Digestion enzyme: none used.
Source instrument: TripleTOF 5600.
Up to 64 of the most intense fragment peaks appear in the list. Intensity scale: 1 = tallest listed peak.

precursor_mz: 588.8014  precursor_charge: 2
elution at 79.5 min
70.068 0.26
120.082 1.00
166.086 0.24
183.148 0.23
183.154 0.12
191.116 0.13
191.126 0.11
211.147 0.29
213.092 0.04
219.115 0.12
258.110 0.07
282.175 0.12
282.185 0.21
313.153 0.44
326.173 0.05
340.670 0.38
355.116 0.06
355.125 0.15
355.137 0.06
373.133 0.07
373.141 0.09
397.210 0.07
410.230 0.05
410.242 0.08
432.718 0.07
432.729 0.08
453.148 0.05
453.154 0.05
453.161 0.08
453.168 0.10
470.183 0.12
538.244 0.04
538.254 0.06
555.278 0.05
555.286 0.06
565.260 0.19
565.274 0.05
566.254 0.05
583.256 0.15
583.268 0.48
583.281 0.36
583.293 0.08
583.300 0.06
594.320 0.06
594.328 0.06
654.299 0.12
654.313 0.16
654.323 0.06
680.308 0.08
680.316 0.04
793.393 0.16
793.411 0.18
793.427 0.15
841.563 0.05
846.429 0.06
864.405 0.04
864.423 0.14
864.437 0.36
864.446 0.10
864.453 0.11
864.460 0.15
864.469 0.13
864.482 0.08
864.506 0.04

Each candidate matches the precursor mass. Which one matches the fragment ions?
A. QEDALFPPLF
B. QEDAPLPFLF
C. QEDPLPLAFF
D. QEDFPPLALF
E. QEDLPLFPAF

Answer: C (QEDPLPLAFF).

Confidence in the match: 99%
What each peak is:
immonium F 120.082
b5 583.268
y2 313.153
y1 166.086
b5-H2O 565.260
b7 793.411
b3-H2O 355.125
b4 470.183
b8 864.446
b4-NH3 453.161
b3 373.133
b2 258.110
b8-H2O 846.429
y5 594.328
b5-NH3 566.254
a5 555.278
b6 680.316